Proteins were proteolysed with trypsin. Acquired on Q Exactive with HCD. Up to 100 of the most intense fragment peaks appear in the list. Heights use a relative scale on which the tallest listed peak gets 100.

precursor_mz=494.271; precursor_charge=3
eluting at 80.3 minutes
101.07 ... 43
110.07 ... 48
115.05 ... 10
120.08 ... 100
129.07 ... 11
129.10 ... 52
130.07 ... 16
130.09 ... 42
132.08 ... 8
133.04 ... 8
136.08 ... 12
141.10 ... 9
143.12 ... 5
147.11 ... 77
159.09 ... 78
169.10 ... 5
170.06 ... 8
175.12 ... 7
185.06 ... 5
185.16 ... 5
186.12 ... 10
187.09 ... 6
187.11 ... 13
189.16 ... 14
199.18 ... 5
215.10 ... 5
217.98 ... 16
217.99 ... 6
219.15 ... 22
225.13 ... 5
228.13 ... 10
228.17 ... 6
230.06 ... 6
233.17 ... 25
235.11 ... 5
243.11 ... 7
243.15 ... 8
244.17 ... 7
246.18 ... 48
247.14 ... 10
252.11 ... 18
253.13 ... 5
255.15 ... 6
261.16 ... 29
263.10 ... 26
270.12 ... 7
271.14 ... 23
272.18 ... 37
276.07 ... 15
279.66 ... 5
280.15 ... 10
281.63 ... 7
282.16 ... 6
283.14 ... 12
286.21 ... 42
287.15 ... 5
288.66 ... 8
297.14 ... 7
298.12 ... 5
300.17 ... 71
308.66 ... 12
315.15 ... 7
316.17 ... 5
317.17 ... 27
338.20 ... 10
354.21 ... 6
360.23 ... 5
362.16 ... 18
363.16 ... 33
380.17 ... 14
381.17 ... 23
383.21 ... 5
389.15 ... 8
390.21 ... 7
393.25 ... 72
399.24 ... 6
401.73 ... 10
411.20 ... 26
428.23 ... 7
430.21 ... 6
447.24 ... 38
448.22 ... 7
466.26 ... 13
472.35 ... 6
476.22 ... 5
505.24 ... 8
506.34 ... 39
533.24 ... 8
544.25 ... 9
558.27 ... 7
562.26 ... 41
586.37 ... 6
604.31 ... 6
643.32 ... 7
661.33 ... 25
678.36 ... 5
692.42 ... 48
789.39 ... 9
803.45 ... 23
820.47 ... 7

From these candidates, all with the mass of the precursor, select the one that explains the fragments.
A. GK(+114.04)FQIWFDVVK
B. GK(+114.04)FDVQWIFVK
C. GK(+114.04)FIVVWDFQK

B, i.e. GK(+114.04)FDVQWIFVK. Matched b and y ion counts: 4 for A, 12 for B and 3 for C.

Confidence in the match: near certain, 99%
Peaks accounted for:
101.07  Imm-Q
120.08  Imm-F
129.10  y1-H2O
130.09  y1-NH3
147.11  y1
159.09  Imm-W
187.11  internal-DV-CO
215.10  internal-DV
219.15  internal-FV-CO
228.13  internal-VQ
228.17  y2-H2O
233.17  internal-IF-CO
235.11  internal-FD-CO
246.18  y2
247.14  internal-FV
261.16  internal-IF
263.10  internal-FD
272.18  a2
281.63  b4^2
282.16  b2-H2O
283.14  b2-NH3
287.15  internal-QW-CO
300.17  b2
315.15  internal-QW
338.20  y5-NH3^2
360.23  internal-IFV
390.21  internal-K(+114.04)F
393.25  y3
428.23  internal-QWI
430.21  b3-NH3
447.24  b3
505.24  internal-K(+114.04)FD
506.34  y4
544.25  b4-H2O
562.26  b4
604.31  internal-K(+114.04)FDV
643.32  b5-H2O
661.33  b5
692.42  y5
789.39  b6
803.45  y6-NH3
820.47  y6